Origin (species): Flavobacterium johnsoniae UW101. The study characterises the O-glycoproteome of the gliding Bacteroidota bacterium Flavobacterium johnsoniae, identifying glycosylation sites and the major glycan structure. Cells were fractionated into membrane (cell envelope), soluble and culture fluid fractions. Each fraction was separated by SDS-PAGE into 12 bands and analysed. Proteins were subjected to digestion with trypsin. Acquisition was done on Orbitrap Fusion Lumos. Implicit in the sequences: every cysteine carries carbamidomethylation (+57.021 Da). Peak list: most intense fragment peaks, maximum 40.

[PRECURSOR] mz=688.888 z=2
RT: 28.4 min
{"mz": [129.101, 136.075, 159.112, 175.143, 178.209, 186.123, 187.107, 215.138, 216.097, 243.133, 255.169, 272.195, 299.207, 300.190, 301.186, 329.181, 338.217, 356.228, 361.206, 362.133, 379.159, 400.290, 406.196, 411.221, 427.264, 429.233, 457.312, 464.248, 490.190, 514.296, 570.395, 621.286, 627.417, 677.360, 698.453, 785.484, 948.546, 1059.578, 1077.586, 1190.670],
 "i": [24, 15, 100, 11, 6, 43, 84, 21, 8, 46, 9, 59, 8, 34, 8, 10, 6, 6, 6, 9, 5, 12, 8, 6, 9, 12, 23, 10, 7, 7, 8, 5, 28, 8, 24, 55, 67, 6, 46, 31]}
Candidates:
  SVLEYSAGLGKPK(me2) (0.55)
Neutral mass: 1375.761 Da
Annotation:
136.08: Y immonium
159.11: a2
175.14: y1
186.12: internal-GK
187.11: b2
215.14: internal-LE-CO
216.10: internal-SAG
243.13: internal-LE
255.17: y2-NH3
272.20: y2
299.21: internal-LGK
300.19: b3
329.18: internal-SAGL
356.23: internal-GLGK
379.16: internal-YSAG
400.29: y3
406.20: internal-LEY
411.22: b4-H2O
429.23: b4
457.31: y4
570.40: y5
627.42: y6
698.45: y7
785.48: y8
948.55: y9
1059.58: y10-H2O
1077.59: y10
1190.67: y11